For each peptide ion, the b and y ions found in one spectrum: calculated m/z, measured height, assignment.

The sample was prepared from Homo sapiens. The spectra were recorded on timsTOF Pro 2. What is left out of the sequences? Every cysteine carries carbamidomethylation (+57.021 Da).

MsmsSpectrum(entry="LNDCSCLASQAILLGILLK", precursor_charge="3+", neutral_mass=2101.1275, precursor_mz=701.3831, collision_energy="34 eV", mz=[1599.9502,1446.6715,1333.5875,1220.5034,1168.7664,1149.4663,1081.7344,953.6758,934.3757,882.6387,863.3386,769.5546,750.2545,656.4705,590.2239,543.3865,541.3708,503.1919,486.3650,373.2809,343.1612,260.1969], I=[209,191,330,322,487,183,326,552,304,522,413,756,291,496,578,1000,356,648,452,387,430,387], assignment=["y15","b13","b12","b11","y11","b10","y10","y9","b8","y8","b7","y7","b6","y6","b5","y5","y10++","b4","y4","y3","b3","y2"])

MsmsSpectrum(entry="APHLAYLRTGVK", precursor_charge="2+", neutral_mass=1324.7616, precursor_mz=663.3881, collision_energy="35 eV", mz=[1254.7317,1179.6633,1157.6790,1080.5948,1020.6201,907.5359,836.4988,766.4246,673.4355,653.3406,560.3515,490.2773,419.2401,404.2504,306.1561], I=[164,247,227,118,585,1000,319,181,428,309,178,164,411,243,572], assignment=["y11","b11","y10","b10","y9","y8","y7","b7","y6","b6","y5","b5","b4","y4","b3"])

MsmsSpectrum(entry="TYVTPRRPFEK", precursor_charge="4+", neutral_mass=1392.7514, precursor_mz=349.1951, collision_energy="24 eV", mz=[929.5316,676.3777,565.3275,520.2766,515.7933,486.2747,465.2694], I=[438,339,1000,562,547,906,505], assignment=["y7","y5","y9++","y4","y8++","b8++","y7++"])

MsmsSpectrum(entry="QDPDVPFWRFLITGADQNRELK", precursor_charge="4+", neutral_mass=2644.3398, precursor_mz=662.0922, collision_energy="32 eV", mz=[1244.6593,1201.6344,1153.1080,1131.5753,1129.0610,1095.5946,1046.0603,1030.5276,997.5340,973.5062,929.9598,902.4690,808.4170,787.4421,622.8333,566.2913,515.7675,456.1725,394.2247,389.2395,341.1456,260.1969,244.0928], I=[192,781,630,349,637,665,548,651,582,438,644,473,788,178,1000,815,644,644,637,486,582,808,75], assignment=["y11","y20++","y19++","y10","b19++","y18++","y17++","y9","y16++","y8","b16++","y7","b13++","y6","y11++","y10++","y9++","b4","y6++","y3","b3","y2","b2"])

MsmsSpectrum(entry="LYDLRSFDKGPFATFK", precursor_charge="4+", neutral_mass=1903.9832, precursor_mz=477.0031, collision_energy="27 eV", mz=[895.5036,814.9252,767.4086,757.4117,748.3988,720.3695,710.3872,598.3090,579.3031,384.2080,294.1812], I=[425,81,562,775,612,369,419,819,1000,562,906], assignment=["y8","y14++","y7","y13++","b6","b12++","y6","b10++","y10++","y7++","y2"])

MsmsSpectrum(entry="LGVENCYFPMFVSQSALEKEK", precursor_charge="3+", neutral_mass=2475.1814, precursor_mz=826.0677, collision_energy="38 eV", mz=[1544.6913,1493.7668,1396.7141,1358.5908,1265.6736,1211.5223,1182.0559,1153.5452,1118.6052,1104.0110,1039.4897,1019.5367,983.4291,982.4683,932.5048,902.4529,836.3607,820.9213,804.4462,747.3871,717.4141,673.2974,646.3770,633.3405,559.8062,533.2930,513.2667,510.2720,404.2504,402.7267,399.2238,276.1554,270.1812], I=[35,263,407,189,119,211,333,495,239,446,404,361,554,379,225,312,119,389,1000,389,667,256,347,277,372,302,270,232,130,449,319,484,228], assignment=["b13","y13","y12","b11","y11","b10","y20++","y19++","y10","y18++","y17++","y9","b8","y16++","y8","y15++","b7","y14++","y7","y13++","y6","b6","y5","y11++","y10++","y4","b5","y9++","y3","y7++","b4","y2","b3"])

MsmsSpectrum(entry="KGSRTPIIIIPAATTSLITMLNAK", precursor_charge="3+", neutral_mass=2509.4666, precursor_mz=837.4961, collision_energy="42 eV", mz=[1431.7876,1334.7349,1263.6978,1247.7834,1192.6606,1091.6129,1079.6935,1041.6157,990.5652,966.6095,903.5332,853.5254,829.4815,804.4776,790.4492,772.9395,760.9616,740.4413,716.3974,677.3651,659.9139,624.3953,588.8768,576.3174,540.3504,483.8084,429.2568,427.2664,332.1928], I=[168,159,27,230,181,205,333,76,130,319,178,468,292,354,165,230,311,211,689,273,319,311,246,362,268,1000,260,427,162], assignment=["y14","y13","y12","b12","y11","y10","b10","y20++","y9","b9","y8","b8","y16++","b16++","y7","y15++","b15++","b7","y14++","y6","b13++","b12++","b11++","y5","b10++","b9++","b4","b8++","y3"])

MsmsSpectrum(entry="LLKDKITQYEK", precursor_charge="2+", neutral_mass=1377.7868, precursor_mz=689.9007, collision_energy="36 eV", mz=[1232.6885,1152.6260,1103.6459,1024.5310,909.5040,812.5240,781.4091,668.3250,598.3923,470.2973,439.2187], I=[542,819,925,340,745,617,1000,617,511,489,989], assignment=["b10","y9","b9","y8","y7","b7","y6","y5","b5","b4","y3"])

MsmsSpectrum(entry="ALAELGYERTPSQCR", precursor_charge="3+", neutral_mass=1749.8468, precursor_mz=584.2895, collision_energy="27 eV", mz=[1196.5477,1003.5208,783.8701,748.3516,748.3406,683.8303,627.2882,598.7775,385.2082,256.1656], I=[27,189,1000,222,215,180,115,255,111,191], assignment=["y9","b9","y13++","y12++","y6","y11++","y10++","y9++","b4","b3"])

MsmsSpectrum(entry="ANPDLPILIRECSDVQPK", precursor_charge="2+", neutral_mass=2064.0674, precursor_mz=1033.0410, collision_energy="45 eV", mz=[1344.6940,834.4720,586.3195,471.2926,398.1670,244.1656], I=[619,771,95,190,1000,990], assignment=["y11","b8","y5","y4","b4","y2"])

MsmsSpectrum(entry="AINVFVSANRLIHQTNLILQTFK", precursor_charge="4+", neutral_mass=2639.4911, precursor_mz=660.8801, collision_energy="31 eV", mz=[1205.6888,1123.6421,1122.1366,1077.6302,1048.6024,1003.0707,999.0682,976.5826,955.5522,889.9866,862.5397,784.9616,782.4413,749.4556,671.8775,644.3766,636.3715,603.3481,523.2875,398.2398,395.2289,375.2314,299.1714], I=[211,216,363,387,377,108,495,549,446,461,274,505,495,235,701,387,363,476,436,216,505,1000,441], assignment=["y10","b20++","y19++","y9","y18++","b18++","y17++","y8","y16++","b16++","y7","y13++","b14++","y6","y11++","b6","y5","y10++","y4","b4","y3","y6++","b3"])

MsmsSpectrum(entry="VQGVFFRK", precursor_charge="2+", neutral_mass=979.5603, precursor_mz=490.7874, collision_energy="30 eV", mz=[881.4992,834.4621,753.4406,696.4191,678.3610,597.3508,450.2823,285.1557], I=[161,112,1000,539,206,724,284,237], assignment=["y7","b7","y6","y5","b6","y4","y3","b3"])